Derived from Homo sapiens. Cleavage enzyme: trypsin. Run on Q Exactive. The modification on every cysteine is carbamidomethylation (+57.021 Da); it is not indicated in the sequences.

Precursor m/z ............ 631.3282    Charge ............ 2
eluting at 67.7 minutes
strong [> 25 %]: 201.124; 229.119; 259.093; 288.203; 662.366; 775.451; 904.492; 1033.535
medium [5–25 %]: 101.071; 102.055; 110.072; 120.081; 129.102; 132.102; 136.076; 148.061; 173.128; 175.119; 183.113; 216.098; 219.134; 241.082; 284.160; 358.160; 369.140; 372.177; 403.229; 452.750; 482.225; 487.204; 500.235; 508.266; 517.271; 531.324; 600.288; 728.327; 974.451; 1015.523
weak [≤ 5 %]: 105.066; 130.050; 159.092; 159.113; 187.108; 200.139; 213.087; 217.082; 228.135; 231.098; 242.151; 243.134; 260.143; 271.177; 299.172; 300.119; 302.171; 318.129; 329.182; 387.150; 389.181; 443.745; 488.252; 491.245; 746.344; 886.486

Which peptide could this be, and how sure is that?
1. DIEEIMKDIR 99%

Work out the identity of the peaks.
| m/z | ion |
|---|---|
| 175.119 | y1 |
| 288.203 | y2 |
| 403.229 | y3 |
| 531.324 | y4 |
| 662.366 | y5 |
| 775.451 | y6 |
| 904.492 | y7 |
| 452.750 | y7 2+ |
| 1033.535 | y8 |
| 517.271 | y8 2+ |
| 229.119 | b2 |
| 358.160 | b3 |
| 487.204 | b4 |
| 600.288 | b5 |
| 974.451 | b8 |
| 271.177 | y2-NH3 |
| 886.486 | y7-H2O |
| 443.745 | y7-H2O 2+ |
| 1015.523 | y8-H2O |
| 508.266 | y8-H2O 2+ |
| 201.124 | a2 |
| 231.098 | internal-EE-CO |
| 241.082 | internal-EE-H2O |
| 243.134 | internal-IE |
| 259.093 | internal-EE |
| 260.143 | internal-MK |
| 372.177 | internal-IEE |
| 488.252 | internal-IMKD |
| 102.055 | Imm-E |

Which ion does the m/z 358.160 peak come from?
The signal at m/z 358.160 is annotated b3: the first 3 residues (DIE), charge 1+.